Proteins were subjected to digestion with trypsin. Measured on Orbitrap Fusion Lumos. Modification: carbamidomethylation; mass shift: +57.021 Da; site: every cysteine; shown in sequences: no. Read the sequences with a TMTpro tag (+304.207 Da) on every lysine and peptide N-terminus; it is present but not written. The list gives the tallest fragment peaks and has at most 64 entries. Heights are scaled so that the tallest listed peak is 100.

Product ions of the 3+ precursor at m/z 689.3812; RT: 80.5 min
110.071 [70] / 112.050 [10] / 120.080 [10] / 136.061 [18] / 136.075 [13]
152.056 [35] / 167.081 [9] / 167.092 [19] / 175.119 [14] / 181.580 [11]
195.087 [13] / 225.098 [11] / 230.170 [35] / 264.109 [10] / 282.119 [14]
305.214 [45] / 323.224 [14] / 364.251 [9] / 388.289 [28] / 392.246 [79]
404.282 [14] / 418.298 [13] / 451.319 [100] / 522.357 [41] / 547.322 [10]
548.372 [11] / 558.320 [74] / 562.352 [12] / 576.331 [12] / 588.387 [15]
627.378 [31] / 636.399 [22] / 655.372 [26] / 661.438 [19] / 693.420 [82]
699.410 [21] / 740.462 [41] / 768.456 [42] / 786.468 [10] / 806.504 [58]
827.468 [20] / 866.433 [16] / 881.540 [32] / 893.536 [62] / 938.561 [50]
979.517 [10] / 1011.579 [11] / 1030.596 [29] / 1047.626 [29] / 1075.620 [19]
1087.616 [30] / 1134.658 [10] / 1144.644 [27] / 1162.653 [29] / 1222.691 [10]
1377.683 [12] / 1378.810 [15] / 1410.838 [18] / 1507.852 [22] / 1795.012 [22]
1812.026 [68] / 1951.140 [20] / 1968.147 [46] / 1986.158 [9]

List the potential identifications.
- SPS[Phospho]PLLGHSLGNAK (confident)

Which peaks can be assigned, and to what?
immonium H 110.071
internal-GH-CO 167.092
internal-GH 195.087
internal-HS 225.098
internal-GHS-H2O 264.109
internal-GHS 282.119
whole tag 305.214
a1 364.251
b1 392.246
y1 451.319
y2 522.357
b3-H3PO4 558.320
y3 636.399
b4-H3PO4 655.372
y4 693.420
b5-H3PO4 768.456
y5 806.504
b5 866.433
b6-H3PO4 881.540
y6 893.536
b7-H3PO4 938.561
b6 979.517
y7 1030.596
b8-H3PO4 1075.620
y8 1087.616
b9-H3PO4 1162.653
y11 1410.838

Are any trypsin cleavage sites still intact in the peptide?
Zero missed sites.

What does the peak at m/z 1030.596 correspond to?
Peak at m/z 1030.596, assigned y7: the last 7 residues (HSLGNAK), charge 1+.